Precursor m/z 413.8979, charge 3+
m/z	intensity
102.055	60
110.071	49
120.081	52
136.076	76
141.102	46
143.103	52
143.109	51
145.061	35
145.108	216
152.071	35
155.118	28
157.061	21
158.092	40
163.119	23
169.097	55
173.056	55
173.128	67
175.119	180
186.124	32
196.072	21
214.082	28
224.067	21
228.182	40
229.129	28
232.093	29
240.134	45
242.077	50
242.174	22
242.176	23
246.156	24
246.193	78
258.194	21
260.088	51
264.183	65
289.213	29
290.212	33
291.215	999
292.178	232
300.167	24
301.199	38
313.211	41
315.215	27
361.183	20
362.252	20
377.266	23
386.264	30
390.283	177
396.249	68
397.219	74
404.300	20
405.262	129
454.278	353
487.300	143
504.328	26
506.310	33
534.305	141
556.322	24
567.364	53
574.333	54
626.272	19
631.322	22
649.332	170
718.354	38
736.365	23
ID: (+144.10)-FLEDSNVK(+144.10)
Confidence in the match: 99%
Modifications: an iTRAQ 4-plex tag on the N-terminus and an iTRAQ 4-plex tag on K8; Chemical formula: C50[13C]6H90N12[15N]2O17; Calculated monoisotopic mass: 1238.6750 Da; Precursor error: -2.6 ppm; Matched intensity: 54%; Cleavages seen: 7 of 7; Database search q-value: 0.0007; Species: Mus musculus; Neutral mass: 1238.672 Da
What each peak is:
291.215,y(1)
390.283,y(2)
504.328,y(3)
292.178,b(1)
405.262,b(2)
534.305,b(3)
649.332,b(4)
736.365,b(5)
487.300,y(3)-NH3
574.333,y(4)-NH3
631.322,b(4)-H2O
718.354,b(5)-H2O
264.183,a(1)
377.266,a(2)
506.310,a(3)
102.055,Imm-E
120.081,Imm-F
145.108,cleaved tag

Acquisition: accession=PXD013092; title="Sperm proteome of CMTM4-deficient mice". Derived from Mus musculus. Recorded for this sample: material: sperm; itraq mix: Cmtm4 knockout and wild type. Proteins were subjected to digestion with trypsin. These spectra were measured on Q Exactive.